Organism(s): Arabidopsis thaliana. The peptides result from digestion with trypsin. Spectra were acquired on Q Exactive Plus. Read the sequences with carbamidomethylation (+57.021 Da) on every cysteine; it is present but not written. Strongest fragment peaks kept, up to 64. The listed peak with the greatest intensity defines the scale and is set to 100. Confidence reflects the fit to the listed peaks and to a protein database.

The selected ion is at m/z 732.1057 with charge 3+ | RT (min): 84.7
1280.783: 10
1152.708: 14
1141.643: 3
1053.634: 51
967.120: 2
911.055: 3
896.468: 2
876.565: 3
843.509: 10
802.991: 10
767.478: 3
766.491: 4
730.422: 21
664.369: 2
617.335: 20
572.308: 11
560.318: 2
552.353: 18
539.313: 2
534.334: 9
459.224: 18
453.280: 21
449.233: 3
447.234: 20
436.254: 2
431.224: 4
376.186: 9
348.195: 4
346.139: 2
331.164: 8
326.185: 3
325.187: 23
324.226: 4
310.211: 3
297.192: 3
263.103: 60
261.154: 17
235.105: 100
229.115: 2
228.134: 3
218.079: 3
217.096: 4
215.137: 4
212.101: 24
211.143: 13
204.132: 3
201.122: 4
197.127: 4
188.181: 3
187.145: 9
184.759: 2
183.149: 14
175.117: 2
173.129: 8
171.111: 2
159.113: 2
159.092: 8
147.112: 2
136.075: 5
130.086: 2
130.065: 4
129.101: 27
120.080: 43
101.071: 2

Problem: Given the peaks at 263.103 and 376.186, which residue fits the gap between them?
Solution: Spacing 113.083 -> leucine or isoleucine (L/I), residue mass 113.084.

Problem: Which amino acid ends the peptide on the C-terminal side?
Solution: It is lysine (K).

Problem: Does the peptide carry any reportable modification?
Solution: Yes, it has deamidation on N1.

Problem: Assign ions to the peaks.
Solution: [(120.08, "imm. F"), (129.10, "y1-H2O+"), (130.09, "y1-NH3+"), (147.11, "y1+"), (159.09, "imm. W"), (171.11, "internal-LG"), (183.15, "internal-LP-CO"), (187.15, "internal-LT-CO"), (197.13, "internal-VP"), (204.13, "y2+"), (211.14, "internal-LP"), (212.10, "internal-PN"), (215.14, "internal-LT"), (228.13, "internal-NI"), (235.11, "a2+"), (261.15, "y3+"), (263.10, "b2+"), (310.21, "internal-VPL"), (324.23, "internal-PLI"), (325.19, "internal-LPN"), (348.20, "a3+"), (376.19, "b3+"), (447.23, "y4+"), (453.28, "internal-PNIK"), (459.22, "b4-H2O+"), (560.32, "y5+"), (572.31, "b5-H2O+"), (617.34, "y6+"), (730.42, "y7+"), (802.99, "y15++"), (843.51, "y8+"), (896.47, "b8-H2O+"), (1053.63, "y10+"), (1141.64, "b10+"), (1152.71, "y11+"), (1280.78, "y12+")]

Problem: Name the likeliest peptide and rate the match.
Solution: N(deam)FLTLPNIKVPLILGIWGGK (confident)

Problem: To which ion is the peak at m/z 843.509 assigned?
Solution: The signal at m/z 843.509 is annotated y8+: the last 8 residues (ILGIWGGK), charge 1+.

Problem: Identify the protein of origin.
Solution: Ribulose bisphosphate carboxylase/oxygenase activase, chloroplastic (RCA, P10896), residues 148 to 167 (not unique: other genes encoding it, 1).

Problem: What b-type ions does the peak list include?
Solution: b2, b3 and b10.